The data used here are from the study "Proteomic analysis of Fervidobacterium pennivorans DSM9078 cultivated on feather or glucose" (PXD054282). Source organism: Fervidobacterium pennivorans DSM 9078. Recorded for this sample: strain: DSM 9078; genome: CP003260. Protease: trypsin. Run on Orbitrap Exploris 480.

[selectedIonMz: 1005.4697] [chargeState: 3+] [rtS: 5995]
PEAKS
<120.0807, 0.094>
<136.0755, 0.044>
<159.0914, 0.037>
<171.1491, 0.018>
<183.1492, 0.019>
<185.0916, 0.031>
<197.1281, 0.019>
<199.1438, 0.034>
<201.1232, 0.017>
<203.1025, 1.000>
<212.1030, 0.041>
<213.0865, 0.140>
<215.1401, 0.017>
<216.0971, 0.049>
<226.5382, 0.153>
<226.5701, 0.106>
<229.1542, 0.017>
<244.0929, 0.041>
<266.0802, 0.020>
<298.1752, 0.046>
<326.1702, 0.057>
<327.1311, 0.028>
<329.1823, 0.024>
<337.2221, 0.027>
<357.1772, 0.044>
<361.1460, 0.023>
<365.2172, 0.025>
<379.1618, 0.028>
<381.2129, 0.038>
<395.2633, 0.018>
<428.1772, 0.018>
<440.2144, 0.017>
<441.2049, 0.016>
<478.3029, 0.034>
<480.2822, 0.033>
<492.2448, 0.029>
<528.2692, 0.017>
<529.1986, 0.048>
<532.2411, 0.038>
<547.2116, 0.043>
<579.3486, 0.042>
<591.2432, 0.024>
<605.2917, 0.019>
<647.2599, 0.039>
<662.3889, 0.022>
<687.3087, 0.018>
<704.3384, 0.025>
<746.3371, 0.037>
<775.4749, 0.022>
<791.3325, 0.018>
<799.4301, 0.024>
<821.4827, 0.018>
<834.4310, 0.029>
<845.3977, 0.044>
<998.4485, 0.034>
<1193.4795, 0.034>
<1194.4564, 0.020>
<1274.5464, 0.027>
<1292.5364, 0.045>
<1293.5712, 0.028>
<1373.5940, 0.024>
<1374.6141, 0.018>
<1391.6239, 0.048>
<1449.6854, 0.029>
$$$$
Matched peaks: 120.0807 (immonium F), 136.0755 (immonium Y), 159.0914 (immonium W), 171.1491 (VV-CO internal), 185.0916 (y2-H2O+), 197.1281 (TL-H2O internal), 199.1438 (VV internal), 203.1025 (y2+), 212.1030 (NP internal), 213.0865 (PD internal), 215.1401 (TL internal), 216.0971 (TN internal), 244.0929 (NE internal), 298.1752 (y3-H2O+), 326.1702 (PDI internal), 327.1311 (NPD internal), 329.1823 (TLN internal), 357.1772 (LNE internal), 361.1460 (a3+), 379.1618 (YTN internal), 428.1772 (TNPD internal), 440.2144 (NPDI internal), 492.2448 (IYTN internal), 528.2692 (y5+), 529.1986 (b5-H2O+), 532.2411 (PFTAD internal), 547.2116 (b5+), 791.3325 (b7+), 1193.4795 (b11+), 1274.5464 (b12-H2O+), 1292.5364 (b12+), 1373.5940 (b13-H2O+), 1391.6239 (b13+)
Best hit: WSDGTPFTADDVVFTLNEIYTNPDIPS
Posterior probability: 90%
Modified residues: none
Chemical formula: C137H196N30O47
Theoretical neutral mass: 3013.3869 Da
Mass error: +0.1 ppm
Backbone bonds with an ion: 7 of 26
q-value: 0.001
Protein: ABC-type dipeptide transport system, periplasmic component (Ferpe_1837, H9UEE5)
Position in protein: 110-136
Protein's organism: Fervidobacterium pennivorans
Measured neutral mass: 3013.387 Da
Order not fixed by the main ion series: W1-T5, P6-F7, T8-D11, F14-N22, P23-I25, P26-S27